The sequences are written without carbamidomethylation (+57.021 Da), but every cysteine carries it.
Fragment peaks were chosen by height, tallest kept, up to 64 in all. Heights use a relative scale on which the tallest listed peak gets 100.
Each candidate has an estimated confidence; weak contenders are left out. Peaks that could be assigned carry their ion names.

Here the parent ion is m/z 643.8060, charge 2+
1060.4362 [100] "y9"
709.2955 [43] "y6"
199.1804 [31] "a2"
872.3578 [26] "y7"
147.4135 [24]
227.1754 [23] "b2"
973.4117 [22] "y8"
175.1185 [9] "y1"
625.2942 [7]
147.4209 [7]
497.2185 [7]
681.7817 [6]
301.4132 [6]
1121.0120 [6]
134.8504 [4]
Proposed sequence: LLSTYGCDTTR
How sure: 0.99
Other contenders: none in contention
Modifications: only the fixed ones
Chemical formula: C53H87N15O20S
Theoretical neutral mass: 1285.5973 Da
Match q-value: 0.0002
Protein match: leucine--tRNA ligase (LOC113496341, A0A7E5VSN7)
Location: 608-618
Measured neutral mass: 1285.597 Da

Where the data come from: The study covers Spodoptera frugiperda and Trichoplusia ni. The sample: strain: High Five; material: cells; extract: tryptic peptides, high pH reversed-phase prefractionated; method: MaxQuant Andromeda peak list, HCD FTMS. Protease used: trypsin. Fragment peaks have been charge-reduced to 1+ wherever their charge could be determined.